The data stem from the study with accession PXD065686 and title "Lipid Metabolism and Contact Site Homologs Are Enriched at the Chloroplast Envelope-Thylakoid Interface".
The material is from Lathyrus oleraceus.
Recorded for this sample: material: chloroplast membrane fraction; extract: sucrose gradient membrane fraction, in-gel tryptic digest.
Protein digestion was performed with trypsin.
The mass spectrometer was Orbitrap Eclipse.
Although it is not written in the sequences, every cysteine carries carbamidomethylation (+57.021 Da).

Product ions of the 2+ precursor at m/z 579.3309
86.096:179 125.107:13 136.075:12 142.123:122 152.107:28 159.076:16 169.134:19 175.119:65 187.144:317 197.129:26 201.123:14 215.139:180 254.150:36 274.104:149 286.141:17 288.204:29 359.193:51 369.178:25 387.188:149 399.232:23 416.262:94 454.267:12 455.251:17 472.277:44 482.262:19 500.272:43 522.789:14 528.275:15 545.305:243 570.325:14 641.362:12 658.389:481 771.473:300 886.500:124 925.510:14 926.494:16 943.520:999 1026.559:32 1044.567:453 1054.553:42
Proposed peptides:
1) ITGDILEQLR	confident
PTMs: none | Chemical formula: C50H88N14O17 | Monoisotopic mass: 1156.6452 Da | Error: +1.8 ppm | Explained intensity: 94% | Bond coverage: 9 of 9 | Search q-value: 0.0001 | Protein: Magnesium transporter (KIW84_057140, A0A9D4X523) | Location: 267-276 | Protein's organism: Pisum sativum | Measured neutral mass: 1156.647 Da
Fragment matches:
86.096 179 imm(L/I)
125.107 13 ?
136.075 12 ?
142.123 122 ?
152.107 28 ?
159.076 16 internal-TG
169.134 19 ?
175.119 65 y1
187.144 317 a2
197.129 26 b2-H2O
201.123 14 ?
215.139 180 b2
254.150 36 b3-H2O
274.104 149 internal-TGD
286.141 17 internal-GDI
288.204 29 y2
359.193 51 a4
369.178 25 b4-H2O
387.188 149 b4
399.232 23 y3-NH3
416.262 94 y3
454.267 12 ?
455.251 17 ?
472.277 44 a5
482.262 19 b5-H2O
500.272 43 b5
522.789 14 y9^2+
528.275 15 y4-NH3
545.305 243 y4
570.325 14 p-H2O^2+
641.362 12 y5-NH3
658.389 481 y5
771.473 300 y6
886.500 124 y7
925.510 14 y8-H2O
926.494 16 y8-NH3
943.520 999 y8
1026.559 32 y9-H2O
1044.567 453 y9
1054.553 42 ?